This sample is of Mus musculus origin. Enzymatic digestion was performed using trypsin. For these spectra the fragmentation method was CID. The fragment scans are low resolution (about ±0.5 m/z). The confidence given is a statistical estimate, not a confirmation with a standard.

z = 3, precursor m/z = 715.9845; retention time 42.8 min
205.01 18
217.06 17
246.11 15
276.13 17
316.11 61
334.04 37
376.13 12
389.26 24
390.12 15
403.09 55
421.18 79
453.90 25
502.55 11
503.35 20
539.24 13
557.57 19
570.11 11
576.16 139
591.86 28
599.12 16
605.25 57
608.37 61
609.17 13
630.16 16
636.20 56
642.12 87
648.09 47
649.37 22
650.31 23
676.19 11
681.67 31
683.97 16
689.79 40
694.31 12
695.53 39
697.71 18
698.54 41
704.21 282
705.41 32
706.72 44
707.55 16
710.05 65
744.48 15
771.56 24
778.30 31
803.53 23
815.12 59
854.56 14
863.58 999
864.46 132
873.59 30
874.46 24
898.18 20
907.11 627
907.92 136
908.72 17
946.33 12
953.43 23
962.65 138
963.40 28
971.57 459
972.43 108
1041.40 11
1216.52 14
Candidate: CTESPSDEDYIKQFQEAR [fairly high, 90%]
Source protein: Isthmin-1 (Ism1, A2ATD1)
Species: Mus musculus
Fragment annotation:
y4: 503.35
y5 +F: 650.31
y6 +Q: 778.30
y7²⁺ +K: 453.90
y9²⁺ +YI: 591.86
y10²⁺ +D: 649.37
y12²⁺ +DE: 771.56
y13²⁺ +S: 815.12
y14²⁺ +P: 863.58
y14³⁺: 576.16
y15²⁺ +S: 907.11
y16²⁺ +E: 971.57
b3 +CTE: 334.04
b4 +S: 421.18
b6 +PS: 605.25
y16-H2O²⁺: 962.65
y16-H2O³⁺: 642.12
b3-H2O: 316.11
b4-H2O: 403.09